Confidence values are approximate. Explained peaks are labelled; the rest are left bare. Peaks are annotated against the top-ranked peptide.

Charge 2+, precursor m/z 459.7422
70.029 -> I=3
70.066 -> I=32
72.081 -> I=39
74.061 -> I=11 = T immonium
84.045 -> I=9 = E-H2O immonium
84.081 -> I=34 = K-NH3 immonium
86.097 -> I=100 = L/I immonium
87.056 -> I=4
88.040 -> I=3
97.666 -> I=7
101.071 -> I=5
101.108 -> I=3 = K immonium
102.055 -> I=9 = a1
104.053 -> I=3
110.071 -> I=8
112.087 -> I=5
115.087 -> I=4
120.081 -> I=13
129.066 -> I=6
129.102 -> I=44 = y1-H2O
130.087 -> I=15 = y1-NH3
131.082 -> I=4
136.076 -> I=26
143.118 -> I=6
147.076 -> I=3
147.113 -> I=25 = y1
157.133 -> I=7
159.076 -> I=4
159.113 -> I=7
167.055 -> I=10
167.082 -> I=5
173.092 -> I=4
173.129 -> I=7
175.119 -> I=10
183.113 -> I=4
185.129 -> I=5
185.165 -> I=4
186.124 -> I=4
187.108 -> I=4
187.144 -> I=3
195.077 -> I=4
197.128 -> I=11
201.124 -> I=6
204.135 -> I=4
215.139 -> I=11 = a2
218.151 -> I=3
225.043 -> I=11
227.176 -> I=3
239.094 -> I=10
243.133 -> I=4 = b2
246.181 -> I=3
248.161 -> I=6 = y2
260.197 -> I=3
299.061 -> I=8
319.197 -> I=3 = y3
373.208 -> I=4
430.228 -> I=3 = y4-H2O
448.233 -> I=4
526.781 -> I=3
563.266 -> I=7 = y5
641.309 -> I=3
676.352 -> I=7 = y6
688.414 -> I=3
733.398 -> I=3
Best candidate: EILN[Deamidated]EATK
Confidence: highly likely, 90%
Competing matches: n/a
Bond coverage: 5 of 7
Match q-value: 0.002
Precursor neutral mass: 917.470 Da
Order not shown by the fragments: E1-I2, N4-E5

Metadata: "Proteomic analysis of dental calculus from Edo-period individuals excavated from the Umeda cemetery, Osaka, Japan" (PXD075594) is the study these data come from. Sample details: organism: Homo sapiens; material: dental calculus (archaeological). Cleavage enzyme: trypsin. Precursors were fragmented using HCD; instrument: Q Exactive Plus.